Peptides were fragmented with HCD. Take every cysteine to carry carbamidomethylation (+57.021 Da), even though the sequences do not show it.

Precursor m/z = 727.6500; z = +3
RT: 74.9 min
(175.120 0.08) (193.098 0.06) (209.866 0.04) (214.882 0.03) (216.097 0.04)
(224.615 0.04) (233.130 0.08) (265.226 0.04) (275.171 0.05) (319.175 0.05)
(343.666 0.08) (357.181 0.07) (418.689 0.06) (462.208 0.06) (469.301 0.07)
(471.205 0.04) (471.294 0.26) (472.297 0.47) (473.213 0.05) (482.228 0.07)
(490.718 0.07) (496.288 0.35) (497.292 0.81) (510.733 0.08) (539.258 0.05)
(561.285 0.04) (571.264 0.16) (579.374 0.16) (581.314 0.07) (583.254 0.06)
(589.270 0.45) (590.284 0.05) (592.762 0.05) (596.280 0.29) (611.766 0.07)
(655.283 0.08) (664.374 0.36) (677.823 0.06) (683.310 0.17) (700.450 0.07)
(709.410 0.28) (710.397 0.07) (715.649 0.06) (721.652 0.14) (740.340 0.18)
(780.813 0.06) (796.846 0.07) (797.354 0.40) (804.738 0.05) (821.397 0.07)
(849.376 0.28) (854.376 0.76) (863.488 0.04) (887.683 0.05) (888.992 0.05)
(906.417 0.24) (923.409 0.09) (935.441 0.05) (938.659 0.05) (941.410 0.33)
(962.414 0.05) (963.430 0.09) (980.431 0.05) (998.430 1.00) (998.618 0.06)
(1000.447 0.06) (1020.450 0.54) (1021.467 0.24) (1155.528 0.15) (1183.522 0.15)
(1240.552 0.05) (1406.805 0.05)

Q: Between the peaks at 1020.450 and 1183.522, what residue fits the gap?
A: The difference is 163.072, which corresponds to tyrosine (Y), residue mass 163.063.

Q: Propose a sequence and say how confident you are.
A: {"GGRSSGSPYGGGYGSGGGSGGYGSR": "99%"}

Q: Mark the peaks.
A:
175.120	y_1
319.175	y_3
343.666	b_8^2
418.689	y_10-18^2
462.208	y_11-18^2
471.205	y_11^2
473.213	b_11-18^2
482.228	y_4
490.718	y_12-18^2
510.733	b_12^2
539.258	y_5
571.264	b_7-18
583.254	b_13-18^2
589.270	b_7
596.280	y_6
611.766	b_14-18^2
655.283	b_15-18^2
683.310	y_7
721.652	precursor-18^3
740.340	y_8
796.846	y_18^2
797.354	y_9
821.397	a_9
849.376	b_9
854.376	y_10
906.417	b_10
923.409	y_11-18
935.441	a_11
941.410	y_11
963.430	b_11
980.431	y_12-18
998.430	y_12
1020.450	b_12
1155.528	a_13
1183.522	b_13
1240.552	b_14

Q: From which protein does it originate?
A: Heterogeneous nuclear ribonucleoprotein A3 (HNRNPA3, P51991), residues 352 to 376.

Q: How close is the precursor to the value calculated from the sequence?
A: The m/z should be 727.6495 in theory, so the error is +0.7 ppm.